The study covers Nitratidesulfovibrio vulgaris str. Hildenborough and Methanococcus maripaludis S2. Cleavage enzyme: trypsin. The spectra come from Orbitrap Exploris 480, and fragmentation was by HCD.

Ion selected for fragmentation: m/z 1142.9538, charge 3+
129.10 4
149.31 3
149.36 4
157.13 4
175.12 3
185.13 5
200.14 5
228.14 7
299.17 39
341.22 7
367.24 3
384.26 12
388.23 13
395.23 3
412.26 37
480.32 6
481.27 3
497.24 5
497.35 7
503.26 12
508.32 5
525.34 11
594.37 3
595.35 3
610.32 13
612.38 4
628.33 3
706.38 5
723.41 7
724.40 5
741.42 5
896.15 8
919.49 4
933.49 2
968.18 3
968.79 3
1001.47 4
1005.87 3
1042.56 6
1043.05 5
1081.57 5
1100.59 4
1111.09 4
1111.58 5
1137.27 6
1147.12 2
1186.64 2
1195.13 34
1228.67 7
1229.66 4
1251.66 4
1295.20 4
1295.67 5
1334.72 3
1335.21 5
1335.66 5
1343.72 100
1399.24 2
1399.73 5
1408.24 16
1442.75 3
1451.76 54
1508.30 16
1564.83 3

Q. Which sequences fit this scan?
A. ALNLLSEPSLPAHFVRPPSGDLVWIVDDAAAR, 0.99

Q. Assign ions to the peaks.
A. 175.12 y1 | 388.23 y4 | 503.26 y5 | 1228.67 y11 | 919.49 y17++ | 1111.09 y20++ | 1195.13 y22++ | 1251.66 y23++ | 1295.20 y24++ | 1408.24 y26++ | 1451.76 y27++ | 1508.30 y28++ | 1564.83 y29++ | 1081.57 y30+++ | 185.13 b2 | 299.17 b3 | 412.26 b4 | 525.34 b5 | 612.38 b6 | 741.42 b7 | 1343.72 b13 | 1042.56 b20++ | 1334.72 y25-H2O++ | 1335.21 y25-NH3++ | 1399.24 y26-H2O++ | 1399.73 y26-NH3++ | 1442.75 y27-H2O++ | 395.23 b4-NH3 | 508.32 b5-NH3 | 594.37 b6-H2O | 595.35 b6-NH3 | 723.41 b7-H2O | 724.40 b7-NH3 | 157.13 a2 | 384.26 a4 | 497.35 a5 | 1137.27 parent-NH3+++ | 200.14 internal LN-CO | 228.14 internal LN | 341.22 internal LNL | 1111.58 y20++ isotope